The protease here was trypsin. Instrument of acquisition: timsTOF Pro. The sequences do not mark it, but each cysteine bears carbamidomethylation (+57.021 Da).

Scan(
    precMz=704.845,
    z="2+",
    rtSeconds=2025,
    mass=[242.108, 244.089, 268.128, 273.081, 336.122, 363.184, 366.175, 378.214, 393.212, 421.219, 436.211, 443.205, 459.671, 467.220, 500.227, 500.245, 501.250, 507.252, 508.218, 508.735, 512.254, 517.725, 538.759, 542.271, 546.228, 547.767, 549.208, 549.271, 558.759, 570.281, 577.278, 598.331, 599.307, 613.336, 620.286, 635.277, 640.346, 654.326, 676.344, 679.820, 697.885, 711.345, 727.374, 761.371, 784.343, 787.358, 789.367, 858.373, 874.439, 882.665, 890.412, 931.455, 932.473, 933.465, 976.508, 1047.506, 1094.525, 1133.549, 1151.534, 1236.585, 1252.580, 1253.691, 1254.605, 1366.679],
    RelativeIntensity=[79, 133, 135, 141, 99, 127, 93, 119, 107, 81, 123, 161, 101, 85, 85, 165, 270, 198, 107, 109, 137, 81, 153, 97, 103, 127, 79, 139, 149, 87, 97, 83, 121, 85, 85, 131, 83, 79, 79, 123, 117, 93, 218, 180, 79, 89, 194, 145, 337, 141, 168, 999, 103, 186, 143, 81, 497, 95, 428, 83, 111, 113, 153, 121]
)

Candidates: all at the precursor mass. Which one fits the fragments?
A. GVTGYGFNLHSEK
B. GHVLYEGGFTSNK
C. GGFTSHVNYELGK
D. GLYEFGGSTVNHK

A; GVTGYGFNLHSEK.

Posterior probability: 0.99
Annotation: y8 at 931.46; y9 at 1094.53; y10 at 1151.53; y7 at 874.44; y6 at 727.37; y4 at 500.25; y9-H2O^2 at 538.76; b11-NH3^2 at 558.76; y3 at 363.18; y9^2 at 547.77; y11 at 1252.58; b11 at 1133.55; y5 at 613.34; y12^2 at 676.34